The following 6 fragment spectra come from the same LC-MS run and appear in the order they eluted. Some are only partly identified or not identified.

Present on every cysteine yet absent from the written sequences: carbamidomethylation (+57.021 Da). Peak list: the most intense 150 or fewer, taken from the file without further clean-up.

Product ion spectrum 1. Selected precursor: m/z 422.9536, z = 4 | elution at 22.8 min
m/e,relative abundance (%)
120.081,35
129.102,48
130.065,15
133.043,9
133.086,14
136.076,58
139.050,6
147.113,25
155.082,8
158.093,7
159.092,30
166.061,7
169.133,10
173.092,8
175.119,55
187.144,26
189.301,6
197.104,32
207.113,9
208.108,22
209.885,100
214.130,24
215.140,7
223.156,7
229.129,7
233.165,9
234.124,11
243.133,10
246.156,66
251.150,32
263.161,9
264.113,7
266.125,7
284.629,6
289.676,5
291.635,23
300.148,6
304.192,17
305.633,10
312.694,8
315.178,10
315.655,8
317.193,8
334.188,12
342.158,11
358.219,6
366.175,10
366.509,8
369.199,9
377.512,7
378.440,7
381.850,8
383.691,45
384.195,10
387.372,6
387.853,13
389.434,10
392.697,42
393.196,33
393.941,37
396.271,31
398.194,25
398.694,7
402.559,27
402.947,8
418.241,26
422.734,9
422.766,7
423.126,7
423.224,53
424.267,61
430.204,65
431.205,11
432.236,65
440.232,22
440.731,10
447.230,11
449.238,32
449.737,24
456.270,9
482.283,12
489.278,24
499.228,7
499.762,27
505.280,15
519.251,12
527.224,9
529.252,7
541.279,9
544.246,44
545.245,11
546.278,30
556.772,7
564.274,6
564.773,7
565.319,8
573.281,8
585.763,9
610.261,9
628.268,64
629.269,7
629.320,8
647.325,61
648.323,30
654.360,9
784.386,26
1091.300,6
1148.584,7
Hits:
#1 GRTN(deam)NM(ox)TLHTNWAR | 80%
#2 GRTNN(deam)M(ox)TLHTNWAR | 15%
The doubt is over which residue is modified.
Protein match: NAD-reducing hydrogenase HoxS subunit beta (hoxH, P22320)
Matched peaks, assuming the first:
175.12 → y1+
246.16 → y2+
432.24 → y3+
546.28 → y4+
647.33 → y5+
784.39 → y6+
392.70 → y6++
449.24 → y7++
499.76 → y8++
573.28 → y9++
214.13 → b2+
315.18 → b3+
158.09 → b3++
430.20 → b4+
544.25 → b5+
381.85 → b10+++
229.13 → y2-NH3+
208.11 → y3-NH3++
529.25 → y4-NH3+
629.32 → y5-H2O+
315.66 → y5-NH3++
383.69 → y6-H2O++
440.23 → y7-H2O++
541.28 → y9-CH4SO++
564.27 → y9-H2O++
197.10 → b2-NH3+
527.22 → b5-NH3+
264.11 → b5-NH3++
187.14 → int TL-CO
215.14 → int TL
223.16 → int LH-CO
251.15 → int LH
159.09 → imm W
384.20 → y6-H2O++ isotope
393.20 → y6++ isotope
431.21 → b4+ isotope
440.73 → y7-H2O++ isotope
449.74 → y7++ isotope
545.25 → b5+ isotope
564.77 → y9-H2O++ isotope
648.32 → y5+ isotope

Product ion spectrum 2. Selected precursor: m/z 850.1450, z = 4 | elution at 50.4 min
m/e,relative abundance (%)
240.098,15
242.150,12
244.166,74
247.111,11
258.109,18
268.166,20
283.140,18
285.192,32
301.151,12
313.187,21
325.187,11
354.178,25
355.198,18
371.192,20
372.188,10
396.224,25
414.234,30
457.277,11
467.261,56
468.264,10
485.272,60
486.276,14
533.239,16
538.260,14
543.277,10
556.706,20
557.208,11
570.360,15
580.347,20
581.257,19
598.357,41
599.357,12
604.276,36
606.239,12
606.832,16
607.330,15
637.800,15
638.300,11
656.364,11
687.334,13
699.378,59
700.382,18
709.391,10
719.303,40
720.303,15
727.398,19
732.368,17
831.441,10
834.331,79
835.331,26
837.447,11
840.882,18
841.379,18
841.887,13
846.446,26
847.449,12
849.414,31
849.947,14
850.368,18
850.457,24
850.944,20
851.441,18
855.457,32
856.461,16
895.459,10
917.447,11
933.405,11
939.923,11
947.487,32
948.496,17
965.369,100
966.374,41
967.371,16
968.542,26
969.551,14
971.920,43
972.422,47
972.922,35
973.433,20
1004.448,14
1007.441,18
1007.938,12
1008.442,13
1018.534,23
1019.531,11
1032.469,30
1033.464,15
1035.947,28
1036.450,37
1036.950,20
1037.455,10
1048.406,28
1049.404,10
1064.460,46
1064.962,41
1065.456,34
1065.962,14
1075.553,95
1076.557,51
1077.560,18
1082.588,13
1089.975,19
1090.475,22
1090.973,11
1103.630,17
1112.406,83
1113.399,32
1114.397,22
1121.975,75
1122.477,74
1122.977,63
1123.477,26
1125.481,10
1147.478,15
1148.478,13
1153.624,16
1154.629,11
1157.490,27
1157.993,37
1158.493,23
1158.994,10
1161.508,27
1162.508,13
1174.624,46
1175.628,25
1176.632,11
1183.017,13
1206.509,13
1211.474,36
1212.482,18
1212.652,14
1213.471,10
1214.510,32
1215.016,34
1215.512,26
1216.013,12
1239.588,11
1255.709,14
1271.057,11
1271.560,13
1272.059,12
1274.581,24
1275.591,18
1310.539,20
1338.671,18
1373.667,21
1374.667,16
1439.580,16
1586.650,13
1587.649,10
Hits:
#1 AGALTAIEQLNAN(deam)GGAGGNKFEVVM(ox)MDDACEPK with an M+2 precursor | 90%
Bond coverage: 24 of 32; Protein match: ABC-type transporter, periplasmic component: HAAT family (livK1, Q0K8G3); Order not fixed by the main ion series: A1-L4, G17-K20, C30-E31, P32-K33
Matched peaks:
244.17 → y2+
533.24 → y4+
604.28 → y5+
719.30 → y6+
834.33 → y7+
965.37 → y8+
1112.41 → y9+
556.71 → y9++
1211.47 → y10+
606.24 → y10++
1310.54 → y11+
1439.58 → y12+
1586.65 → y13+
971.92 → y17++
1007.44 → y18++
1035.95 → y19++
1064.46 → y20++
1121.98 → y21++
1157.49 → y22++
1214.51 → y23++
1271.06 → y24++
933.41 → y26+++
313.19 → b4+
414.23 → b5+
485.27 → b6+
598.36 → b7+
727.40 → b8+
855.46 → b9+
968.54 → b10+
1082.59 → b11+
1153.62 → b12+
355.20 → y3-H2O+
1048.41 → y9-CH4SO+
1147.48 → y10-CH4SO+
939.92 → y17-CH4SO++
1089.98 → y21-CH4SO++
396.22 → b5-H2O+
467.26 → b6-H2O+
580.35 → b7-H2O+
709.39 → b8-H2O+
837.45 → b9-H2O+
285.19 → a4+
457.28 → a6+
570.36 → a7+
240.10 → int EQ-H2O
242.15 → int QL
247.11 → int VM(ox)
258.11 → int EQ
371.19 → int IEQ
468.26 → b6-H2O+ isotope
486.28 → b6+ isotope
557.21 → y9++ isotope
599.36 → b7+ isotope
720.30 → y6+ isotope
835.33 → y7+ isotope
856.46 → b9+ isotope
966.37 → y8+ isotope
967.37 → y8+ 2nd isotope
969.55 → b10+ isotope
972.42 → y17++ isotope
972.92 → y17++ 2nd isotope
1007.94 → y18++ isotope
1008.44 → y18++ 2nd isotope
1036.45 → y19++ isotope
1036.95 → y19++ 2nd isotope
1037.46 → y19++ 3rd isotope
1049.40 → y9-CH4SO+ isotope
1064.96 → y20++ isotope
1065.46 → y20++ 2nd isotope
1065.96 → y20++ 3rd isotope
1090.48 → y21-CH4SO++ isotope
1090.97 → y21-CH4SO++ 2nd isotope
1122.48 → y21++ isotope
1122.98 → y21++ 2nd isotope
1123.48 → y21++ 3rd isotope
1148.48 → y10-CH4SO+ isotope
1154.63 → b12+ isotope
1157.99 → y22++ isotope
1158.49 → y22++ 2nd isotope
1158.99 → y22++ 3rd isotope
1212.48 → y10+ isotope
1215.02 → y23++ isotope
1215.51 → y23++ 2nd isotope
1216.01 → y23++ 3rd isotope
1271.56 → y24++ isotope
1272.06 → y24++ 2nd isotope
1587.65 → y13+ isotope

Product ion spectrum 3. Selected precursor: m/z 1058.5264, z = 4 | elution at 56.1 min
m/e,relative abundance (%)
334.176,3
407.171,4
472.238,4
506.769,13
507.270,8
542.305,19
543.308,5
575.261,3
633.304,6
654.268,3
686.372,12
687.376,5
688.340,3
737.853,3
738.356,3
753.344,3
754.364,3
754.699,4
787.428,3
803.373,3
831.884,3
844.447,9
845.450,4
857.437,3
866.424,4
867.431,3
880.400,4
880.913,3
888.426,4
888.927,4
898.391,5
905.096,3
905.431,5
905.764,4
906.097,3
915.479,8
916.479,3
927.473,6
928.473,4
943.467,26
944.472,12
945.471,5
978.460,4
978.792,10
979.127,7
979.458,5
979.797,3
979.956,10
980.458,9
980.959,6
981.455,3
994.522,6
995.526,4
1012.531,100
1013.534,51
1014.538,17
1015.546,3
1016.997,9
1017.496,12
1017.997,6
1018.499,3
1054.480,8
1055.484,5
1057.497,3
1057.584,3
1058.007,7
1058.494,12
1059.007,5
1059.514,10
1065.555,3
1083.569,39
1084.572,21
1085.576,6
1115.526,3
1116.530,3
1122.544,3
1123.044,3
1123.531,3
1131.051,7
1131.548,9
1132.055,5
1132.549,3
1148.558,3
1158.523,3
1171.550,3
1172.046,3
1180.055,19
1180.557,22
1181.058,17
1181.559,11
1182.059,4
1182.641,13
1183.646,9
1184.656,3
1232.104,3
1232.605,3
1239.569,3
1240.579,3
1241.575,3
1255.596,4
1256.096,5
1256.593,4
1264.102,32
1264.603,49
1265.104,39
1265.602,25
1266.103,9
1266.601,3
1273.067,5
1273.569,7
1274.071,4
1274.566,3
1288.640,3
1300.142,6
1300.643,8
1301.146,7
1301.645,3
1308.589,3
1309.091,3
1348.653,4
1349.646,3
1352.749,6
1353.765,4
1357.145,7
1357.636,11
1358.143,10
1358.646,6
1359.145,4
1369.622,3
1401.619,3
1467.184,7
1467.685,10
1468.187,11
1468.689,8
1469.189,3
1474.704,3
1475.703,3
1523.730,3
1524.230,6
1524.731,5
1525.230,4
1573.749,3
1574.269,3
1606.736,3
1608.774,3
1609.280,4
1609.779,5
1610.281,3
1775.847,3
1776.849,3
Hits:
#1 RLESM(ox)PNVPTFGEMGLKEPNDPAWYGLVAPAGTPDDVIK with an M+3 precursor | 99%
Bond coverage: 21 of 38; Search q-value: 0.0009; Protein match: Probable extra-cytoplasmic solute receptor (H16_A0592, Q0KE31); Order not fixed by the main ion series: R1-M5, P6-V8, P9-F11, G12-E13, K17-E18, P19-N20, P22-A23, P34-K39
Matched peaks:
686.37 → y6+
787.43 → y7+
844.45 → y8+
915.48 → y9+
1012.53 → y10+
506.77 → y10++
1083.57 → y11+
1182.64 → y12+
1352.75 → y14+
633.30 → b5+
943.47 → b8+
472.24 → b8++
1288.64 → b11+
1474.70 → b13+
737.85 → b13++
803.37 → b14++
831.88 → b15++
1775.85 → b16+
888.43 → b16++
1017.00 → b18++
1122.54 → b20++
1180.06 → b21++
1264.10 → b23++
1357.15 → b24++
905.10 → b24+++
1467.18 → b26++
978.46 → b26+++
1523.73 → b27++
1608.77 → b29++
994.52 → y10-H2O+
1065.56 → y11-H2O+
1171.55 → b21-NH3++
1255.60 → b23-NH3++
334.18 → int YGL
407.17 → int WYG
575.26 → int PAWYG
507.27 → y10++ isotope
687.38 → y6+ isotope
738.36 → b13++ isotope
845.45 → y8+ isotope
888.93 → b16++ isotope
905.43 → b24+++ isotope
905.76 → b24+++ 2nd isotope
906.10 → b24+++ 3rd isotope
916.48 → y9+ isotope
944.47 → b8+ isotope
945.47 → b8+ 2nd isotope
978.79 → b26+++ isotope
979.13 → b26+++ 2nd isotope
979.46 → b26+++ 3rd isotope
995.53 → y10-H2O+ isotope
1013.53 → y10+ isotope
1014.54 → y10+ 2nd isotope
1015.55 → y10+ 3rd isotope
1017.50 → b18++ isotope
1018.00 → b18++ 2nd isotope
1018.50 → b18++ 3rd isotope
1084.57 → y11+ isotope
1085.58 → y11+ 2nd isotope
1123.04 → b20++ isotope
1172.05 → b21-NH3++ isotope
1180.56 → b21++ isotope
1181.06 → b21++ 2nd isotope
1181.56 → b21++ 3rd isotope
1183.65 → y12+ isotope
1184.66 → y12+ 2nd isotope
1256.10 → b23-NH3++ isotope
1256.59 → b23-NH3++ 2nd isotope
1264.60 → b23++ isotope
1265.10 → b23++ 2nd isotope
1265.60 → b23++ 3rd isotope
1357.64 → b24++ isotope
1358.14 → b24++ 2nd isotope
1358.65 → b24++ 3rd isotope
1467.69 → b26++ isotope
1468.19 → b26++ 2nd isotope
1468.69 → b26++ 3rd isotope
1475.70 → b13+ isotope
1524.23 → b27++ isotope
1524.73 → b27++ 2nd isotope
1525.23 → b27++ 3rd isotope
1609.28 → b29++ isotope
1609.78 → b29++ 2nd isotope
1610.28 → b29++ 3rd isotope
1776.85 → b16+ isotope

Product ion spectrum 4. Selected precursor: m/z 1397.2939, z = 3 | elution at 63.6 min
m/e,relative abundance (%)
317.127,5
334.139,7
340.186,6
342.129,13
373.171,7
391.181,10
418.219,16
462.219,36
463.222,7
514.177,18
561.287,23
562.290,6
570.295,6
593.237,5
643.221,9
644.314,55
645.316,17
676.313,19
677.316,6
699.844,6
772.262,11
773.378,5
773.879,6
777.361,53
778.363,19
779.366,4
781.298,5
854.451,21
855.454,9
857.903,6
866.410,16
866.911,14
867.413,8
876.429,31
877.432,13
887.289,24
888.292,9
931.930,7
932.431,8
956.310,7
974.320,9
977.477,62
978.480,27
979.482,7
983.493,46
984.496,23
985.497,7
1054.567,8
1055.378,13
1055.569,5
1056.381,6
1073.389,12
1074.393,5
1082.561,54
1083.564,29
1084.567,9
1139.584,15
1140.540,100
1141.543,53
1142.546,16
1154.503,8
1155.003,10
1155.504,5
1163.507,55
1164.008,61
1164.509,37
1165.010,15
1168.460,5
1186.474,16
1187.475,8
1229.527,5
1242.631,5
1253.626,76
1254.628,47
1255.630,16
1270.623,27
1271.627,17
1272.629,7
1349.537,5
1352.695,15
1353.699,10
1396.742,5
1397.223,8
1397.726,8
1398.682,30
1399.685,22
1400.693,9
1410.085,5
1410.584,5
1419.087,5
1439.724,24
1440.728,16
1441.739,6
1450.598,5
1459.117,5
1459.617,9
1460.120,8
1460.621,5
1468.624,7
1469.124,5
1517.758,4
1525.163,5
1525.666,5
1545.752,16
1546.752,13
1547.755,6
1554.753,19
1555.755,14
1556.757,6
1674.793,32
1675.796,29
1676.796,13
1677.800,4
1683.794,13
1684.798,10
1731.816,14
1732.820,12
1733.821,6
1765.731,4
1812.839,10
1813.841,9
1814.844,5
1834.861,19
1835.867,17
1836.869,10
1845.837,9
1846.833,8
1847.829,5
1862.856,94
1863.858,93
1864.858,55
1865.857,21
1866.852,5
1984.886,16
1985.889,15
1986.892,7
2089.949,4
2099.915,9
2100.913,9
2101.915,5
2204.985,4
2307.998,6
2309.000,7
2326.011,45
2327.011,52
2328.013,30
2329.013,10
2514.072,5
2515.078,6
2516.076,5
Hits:
#1 NRFPEPLEVGMQFEGMPEDGDEEDSVIYTVTDVAEDK with an M+2 precursor | 99%
Bond coverage: 28 of 36; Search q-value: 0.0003; Order not fixed by the main ion series: N1-F3, P4-E5, P6-L7, P17-E18, G20-D21, E35-K37
Matched peaks:
391.18 → y3+
462.22 → y4+
561.29 → y5+
676.31 → y6+
777.36 → y7+
876.43 → y8+
977.48 → y9+
1140.54 → y10+
1253.63 → y11+
1352.70 → y12+
1439.72 → y13+
1554.75 → y14+
1683.79 → y15+
1812.84 → y16+
1984.89 → y18+
2099.92 → y19+
2326.01 → y21+
1163.51 → y21++
2514.07 → y23+
418.22 → b3+
644.31 → b5+
854.45 → b7+
983.49 → b8+
1082.56 → b9+
1139.58 → b10+
570.30 → b10++
1270.62 → b11+
699.84 → b12++
1545.75 → b13+
773.38 → b13++
1674.79 → b14+
1731.82 → b15+
866.41 → b15++
1862.86 → b16+
931.93 → b16++
373.17 → y3-H2O+
2308.00 → y21-H2O+
1154.50 → y21-H2O++
857.90 → b15-NH3++
1845.84 → b16-NH3+
1410.09 → b25-NH3++
1459.12 → b26-H2O++
1054.57 → a9+
1242.63 → a11+
1517.76 → a13+
1834.86 → a16+
317.13 → int GMQ
334.14 → int FEG
340.19 → int EPL
342.13 → int PED
514.18 → int PEDGD
643.22 → int PEDGDE
463.22 → y4+ isotope
562.29 → y5+ isotope
645.32 → b5+ isotope
677.32 → y6+ isotope
773.88 → b13++ isotope
778.36 → y7+ isotope
779.37 → y7+ 2nd isotope
855.45 → b7+ isotope
866.91 → b15++ isotope
867.41 → b15++ 2nd isotope
877.43 → y8+ isotope
932.43 → b16++ isotope
978.48 → y9+ isotope
979.48 → y9+ 2nd isotope
984.50 → b8+ isotope
985.50 → b8+ 2nd isotope
1055.57 → a9+ isotope
1083.56 → b9+ isotope
1084.57 → b9+ 2nd isotope
1141.54 → y10+ isotope
1142.55 → y10+ 2nd isotope
1155.00 → y21-H2O++ isotope
1155.50 → y21-H2O++ 2nd isotope
1164.01 → y21++ isotope
1164.51 → y21++ 2nd isotope
1165.01 → y21++ 3rd isotope
1254.63 → y11+ isotope
1255.63 → y11+ 2nd isotope
1271.63 → b11+ isotope
1272.63 → b11+ 2nd isotope
1353.70 → y12+ isotope
1410.58 → b25-NH3++ isotope
1440.73 → y13+ isotope
1441.74 → y13+ 2nd isotope
1459.62 → b26-H2O++ isotope
1460.12 → b26-H2O++ 2nd isotope
1460.62 → b26-H2O++ 3rd isotope
1546.75 → b13+ isotope
1547.76 → b13+ 2nd isotope
1555.76 → y14+ isotope
1556.76 → y14+ 2nd isotope
1675.80 → b14+ isotope
1676.80 → b14+ 2nd isotope
1677.80 → b14+ 3rd isotope
1684.80 → y15+ isotope
1732.82 → b15+ isotope
1733.82 → b15+ 2nd isotope
1813.84 → y16+ isotope
1814.84 → y16+ 2nd isotope
1835.87 → a16+ isotope
1836.87 → a16+ 2nd isotope
1846.83 → b16-NH3+ isotope
1847.83 → b16-NH3+ 2nd isotope
1863.86 → b16+ isotope
1864.86 → b16+ 2nd isotope
1865.86 → b16+ 3rd isotope
1985.89 → y18+ isotope
1986.89 → y18+ 2nd isotope
2100.91 → y19+ isotope
2101.92 → y19+ 2nd isotope
2309.00 → y21-H2O+ isotope
2327.01 → y21+ isotope
2328.01 → y21+ 2nd isotope
2329.01 → y21+ 3rd isotope
2515.08 → y23+ isotope
2516.08 → y23+ 2nd isotope

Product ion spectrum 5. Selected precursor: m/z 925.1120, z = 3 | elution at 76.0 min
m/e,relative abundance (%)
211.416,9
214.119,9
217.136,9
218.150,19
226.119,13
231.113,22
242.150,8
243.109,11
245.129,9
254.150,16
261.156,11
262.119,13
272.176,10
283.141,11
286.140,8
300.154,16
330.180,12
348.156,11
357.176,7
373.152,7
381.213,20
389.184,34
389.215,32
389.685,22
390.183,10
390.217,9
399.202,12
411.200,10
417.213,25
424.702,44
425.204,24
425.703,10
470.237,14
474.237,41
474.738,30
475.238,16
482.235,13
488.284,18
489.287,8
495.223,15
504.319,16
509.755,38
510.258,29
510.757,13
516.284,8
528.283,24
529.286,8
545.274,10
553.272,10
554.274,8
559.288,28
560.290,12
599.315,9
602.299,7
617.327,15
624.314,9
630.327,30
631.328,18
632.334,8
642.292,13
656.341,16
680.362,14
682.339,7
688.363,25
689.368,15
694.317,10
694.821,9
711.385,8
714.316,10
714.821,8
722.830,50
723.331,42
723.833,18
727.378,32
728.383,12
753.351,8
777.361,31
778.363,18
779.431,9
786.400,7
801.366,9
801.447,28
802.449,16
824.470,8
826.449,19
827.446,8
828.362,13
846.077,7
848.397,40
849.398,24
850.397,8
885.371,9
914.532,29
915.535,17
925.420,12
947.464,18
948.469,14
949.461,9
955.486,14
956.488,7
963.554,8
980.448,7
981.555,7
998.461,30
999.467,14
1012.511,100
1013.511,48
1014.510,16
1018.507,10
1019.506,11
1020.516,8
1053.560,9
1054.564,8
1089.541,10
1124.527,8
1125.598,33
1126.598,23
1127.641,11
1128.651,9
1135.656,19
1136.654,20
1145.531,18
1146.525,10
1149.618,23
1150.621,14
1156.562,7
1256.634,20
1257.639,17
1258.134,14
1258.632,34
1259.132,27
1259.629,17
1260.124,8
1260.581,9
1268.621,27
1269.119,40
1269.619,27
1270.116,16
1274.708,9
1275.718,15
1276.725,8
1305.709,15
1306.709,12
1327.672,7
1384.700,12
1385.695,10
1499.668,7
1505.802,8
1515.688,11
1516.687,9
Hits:
#1 SPYFFN(deam)AGLFNQGAMLGEVAQFYAK with an M+2 precursor | 90%
Bond coverage: 19 of 24; Protein match: Orotate phosphoribosyltransferase (pyrE, Q0KF45); Order not fixed by the main ion series: S1-Y3, N6-A7, N11-Q12, A24-K25
Matched peaks:
218.15 → y2+
381.21 → y3+
528.28 → y4+
656.34 → y5+
727.38 → y6+
826.45 → y7+
955.49 → y8+
1012.51 → y9+
1125.60 → y10+
1256.63 → y11+
1327.67 → y12+
1384.70 → y13+
348.16 → b3+
495.22 → b4+
642.29 → b5+
828.36 → b7+
885.37 → b8+
998.46 → b9+
1145.53 → b10+
1515.69 → b14+
980.45 → b9-H2O+
242.15 → int AGL
286.14 → int GEV
300.15 → int LGE
357.18 → int N(deam)AGL
529.29 → y4+ isotope
728.38 → y6+ isotope
827.45 → y7+ isotope
956.49 → y8+ isotope
999.47 → b9+ isotope
1013.51 → y9+ isotope
1014.51 → y9+ 2nd isotope
1126.60 → y10+ isotope
1146.53 → b10+ isotope
1257.64 → y11+ isotope
1258.63 → y11+ 2nd isotope
1259.63 → y11+ 3rd isotope
1385.70 → y13+ isotope
1516.69 → b14+ isotope

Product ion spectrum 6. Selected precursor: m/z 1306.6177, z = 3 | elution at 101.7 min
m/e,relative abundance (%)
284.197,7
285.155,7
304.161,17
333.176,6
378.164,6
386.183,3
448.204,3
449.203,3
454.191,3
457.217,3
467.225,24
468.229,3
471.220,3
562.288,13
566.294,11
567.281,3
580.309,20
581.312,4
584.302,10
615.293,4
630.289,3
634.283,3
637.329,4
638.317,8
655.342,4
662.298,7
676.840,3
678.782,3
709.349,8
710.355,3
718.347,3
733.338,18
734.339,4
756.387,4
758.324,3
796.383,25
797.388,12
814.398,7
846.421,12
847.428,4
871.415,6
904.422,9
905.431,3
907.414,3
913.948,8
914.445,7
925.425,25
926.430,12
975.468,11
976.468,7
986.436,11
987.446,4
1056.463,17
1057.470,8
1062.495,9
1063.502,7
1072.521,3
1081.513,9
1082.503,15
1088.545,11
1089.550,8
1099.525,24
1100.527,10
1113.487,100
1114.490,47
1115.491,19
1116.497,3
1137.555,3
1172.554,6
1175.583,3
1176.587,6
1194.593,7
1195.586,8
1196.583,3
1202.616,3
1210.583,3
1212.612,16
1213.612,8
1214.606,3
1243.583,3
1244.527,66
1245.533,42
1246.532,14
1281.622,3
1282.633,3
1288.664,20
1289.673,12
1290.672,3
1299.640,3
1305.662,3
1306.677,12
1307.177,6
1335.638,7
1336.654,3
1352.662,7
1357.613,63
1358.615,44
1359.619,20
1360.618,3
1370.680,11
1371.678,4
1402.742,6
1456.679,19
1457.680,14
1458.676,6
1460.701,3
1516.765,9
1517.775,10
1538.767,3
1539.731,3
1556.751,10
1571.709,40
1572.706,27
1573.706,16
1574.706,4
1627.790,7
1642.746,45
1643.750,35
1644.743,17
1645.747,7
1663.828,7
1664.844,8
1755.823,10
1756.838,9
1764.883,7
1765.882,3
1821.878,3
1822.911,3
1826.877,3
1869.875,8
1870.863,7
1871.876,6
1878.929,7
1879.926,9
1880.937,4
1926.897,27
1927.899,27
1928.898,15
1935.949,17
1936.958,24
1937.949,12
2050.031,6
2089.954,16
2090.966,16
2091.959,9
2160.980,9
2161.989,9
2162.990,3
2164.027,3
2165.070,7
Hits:
#1 EVLGNAATDDIISAWAQAYGNLADVLMGMESELYER with an M+2 precursor | 99%
Bond coverage: 27 of 35; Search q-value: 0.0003; Protein match: Flavohemoprotein (hmp, P39662); Order not fixed by the main ion series: E1-A6, Q17-A18, N21-L22, E35-R36
Matched peaks:
304.16 → y2+
467.23 → y3+
580.31 → y4+
709.35 → y5+
796.38 → y6+
925.43 → y7+
1056.46 → y8+
1113.49 → y9+
1244.53 → y10+
1357.61 → y11+
1456.68 → y12+
1571.71 → y13+
1642.75 → y14+
1869.88 → y16+
1926.90 → y17+
2089.95 → y18+
584.30 → b6+
655.34 → b7+
756.39 → b8+
871.42 → b9+
986.44 → b10+
1099.53 → b11+
1212.61 → b12+
1299.64 → b13+
1370.68 → b14+
1556.75 → b15+
1627.79 → b16+
1826.88 → b18+
907.41 → y7-H2O+
566.29 → b6-H2O+
567.28 → b6-NH3+
637.33 → b7-H2O+
638.32 → b7-NH3+
1081.51 → b11-H2O+
1082.50 → b11-NH3+
1194.59 → b12-H2O+
1195.59 → b12-NH3+
1281.62 → b13-H2O+
1352.66 → b14-H2O+
1539.73 → b15-NH3+
285.16 → int LGN
386.18 → int WAQ
457.22 → int AWAQ
468.23 → y3+ isotope
581.31 → y4+ isotope
710.36 → y5+ isotope
797.39 → y6+ isotope
926.43 → y7+ isotope
987.45 → b10+ isotope
1057.47 → y8+ isotope
1100.53 → b11+ isotope
1114.49 → y9+ isotope
1115.49 → y9+ 2nd isotope
1116.50 → y9+ 3rd isotope
1196.58 → b12-NH3+ isotope
1213.61 → b12+ isotope
1214.61 → b12+ 2nd isotope
1245.53 → y10+ isotope
1246.53 → y10+ 2nd isotope
1282.63 → b13-H2O+ isotope
1358.62 → y11+ isotope
1359.62 → y11+ 2nd isotope
1360.62 → y11+ 3rd isotope
1371.68 → b14+ isotope
1457.68 → y12+ isotope
1458.68 → y12+ 2nd isotope
1572.71 → y13+ isotope
1573.71 → y13+ 2nd isotope
1574.71 → y13+ 3rd isotope
1643.75 → y14+ isotope
1644.74 → y14+ 2nd isotope
1645.75 → y14+ 3rd isotope
1870.86 → y16+ isotope
1871.88 → y16+ 2nd isotope
1927.90 → y17+ isotope
1928.90 → y17+ 2nd isotope
2090.97 → y18+ isotope
2091.96 → y18+ 2nd isotope

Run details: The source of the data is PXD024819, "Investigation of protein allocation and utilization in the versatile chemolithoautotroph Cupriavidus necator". The analysed material came from Cupriavidus necator H16. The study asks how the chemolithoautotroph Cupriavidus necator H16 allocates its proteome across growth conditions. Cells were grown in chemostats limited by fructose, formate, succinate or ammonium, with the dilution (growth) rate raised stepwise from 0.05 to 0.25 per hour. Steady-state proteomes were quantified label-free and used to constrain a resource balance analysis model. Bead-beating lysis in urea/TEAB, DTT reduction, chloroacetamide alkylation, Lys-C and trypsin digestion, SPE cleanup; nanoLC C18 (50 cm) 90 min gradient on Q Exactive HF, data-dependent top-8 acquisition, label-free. Experimental condition: strain: H16 (DSM 428); genome: GCA_000009285.2; material: whole cells; setting: chemostat steady state; medium: minimal medium, ammonium limitation (fructose carbon source); dilution rate: 0.20 per hour. Proteins were subjected to digestion with trypsin. Note that the data were acquired on Q Exactive HF with HCD fragmentation.